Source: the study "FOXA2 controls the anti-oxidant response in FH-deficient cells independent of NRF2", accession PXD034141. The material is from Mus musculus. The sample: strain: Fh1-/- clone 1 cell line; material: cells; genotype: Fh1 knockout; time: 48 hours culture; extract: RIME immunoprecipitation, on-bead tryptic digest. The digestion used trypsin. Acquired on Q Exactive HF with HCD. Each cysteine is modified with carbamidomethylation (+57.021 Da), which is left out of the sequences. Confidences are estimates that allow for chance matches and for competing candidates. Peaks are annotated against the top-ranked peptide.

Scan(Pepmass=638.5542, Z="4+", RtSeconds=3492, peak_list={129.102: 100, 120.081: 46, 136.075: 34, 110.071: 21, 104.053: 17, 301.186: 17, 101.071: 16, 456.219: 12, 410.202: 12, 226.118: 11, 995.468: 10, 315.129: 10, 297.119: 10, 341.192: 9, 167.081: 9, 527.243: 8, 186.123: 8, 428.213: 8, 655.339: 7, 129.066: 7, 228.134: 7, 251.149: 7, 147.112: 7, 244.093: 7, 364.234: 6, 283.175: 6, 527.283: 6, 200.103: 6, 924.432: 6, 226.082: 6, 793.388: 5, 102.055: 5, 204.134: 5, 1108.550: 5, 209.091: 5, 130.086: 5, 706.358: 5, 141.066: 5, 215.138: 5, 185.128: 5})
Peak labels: Q immonium at 101.071, a1 at 102.055, M immonium at 104.053, H immonium at 110.071, y1-H2O at 129.102, y1-NH3 at 130.086, y1 at 147.112, b2-H2O at 226.082, b2 at 244.093, b3-H2O at 297.119, b3 at 315.129, y3 at 341.192, b4-H2O at 410.202, b4 at 428.213, y4 at 456.219, b5 at 527.283, b6 at 655.339, y6 at 706.358, y7 at 793.388, y8 at 924.432, y9 at 995.468, y10 at 1108.550
Best candidate: ENALVQMADGSQAQLAMSHLN[+0.9840]GHK - high, 98%
PTMs: deamidation on N21; Precursor mass error: -3.1 ppm; Cleavages seen: 13 of 23; Protein's organism: Mus musculus; Order not fixed by the main ion series: E1-N2, M7-Q14, H19-L20, G22-H23